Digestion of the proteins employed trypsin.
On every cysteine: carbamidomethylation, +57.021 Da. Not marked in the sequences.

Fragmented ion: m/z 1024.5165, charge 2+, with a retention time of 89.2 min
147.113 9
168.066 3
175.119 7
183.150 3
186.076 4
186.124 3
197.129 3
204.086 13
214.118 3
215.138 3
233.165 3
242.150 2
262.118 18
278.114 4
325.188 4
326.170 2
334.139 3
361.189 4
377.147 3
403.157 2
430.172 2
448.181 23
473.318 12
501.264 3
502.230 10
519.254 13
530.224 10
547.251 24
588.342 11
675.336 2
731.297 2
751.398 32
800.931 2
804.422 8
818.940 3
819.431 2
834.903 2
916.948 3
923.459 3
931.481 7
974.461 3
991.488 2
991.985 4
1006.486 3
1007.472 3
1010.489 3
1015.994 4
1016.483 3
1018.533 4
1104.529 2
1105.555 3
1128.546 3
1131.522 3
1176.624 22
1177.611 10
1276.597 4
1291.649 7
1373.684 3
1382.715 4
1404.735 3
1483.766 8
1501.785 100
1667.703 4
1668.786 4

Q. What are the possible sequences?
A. ADFNVPLDGTTITDDGRIK
Probability: 99%

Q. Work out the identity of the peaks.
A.
m/z 1501.79: y14+
m/z 751.40: y14++
m/z 547.25: b5+
m/z 448.18: b4+
m/z 1176.62: y11+
m/z 262.12: int. FN
m/z 519.25: a5+
m/z 473.32: y4+
m/z 588.34: y5+
m/z 530.22: b5-NH3+
m/z 147.11: y1+
m/z 804.42: y7+
m/z 1483.77: y14-H2O+
m/z 1291.65: y12+
m/z 931.48: y17++
m/z 361.19: int. FNV
m/z 1015.99: precursor-NH3++
m/z 334.14: b3+
m/z 377.15: int. DFN
m/z 214.12: int. NV
m/z 1404.74: y13+
m/z 186.12: int. NV-CO
m/z 215.14: int. TI
m/z 501.26: y9-NH3++
m/z 1131.52: b11+
m/z 197.13: int. VP
m/z 326.17: int. PLD
m/z 430.17: b4-H2O+
m/z 800.93: y15++

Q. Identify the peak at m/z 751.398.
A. It is y14++ at m/z 751.398: the last 14 residues (PLDGTTITDDGRIK), charge 2+.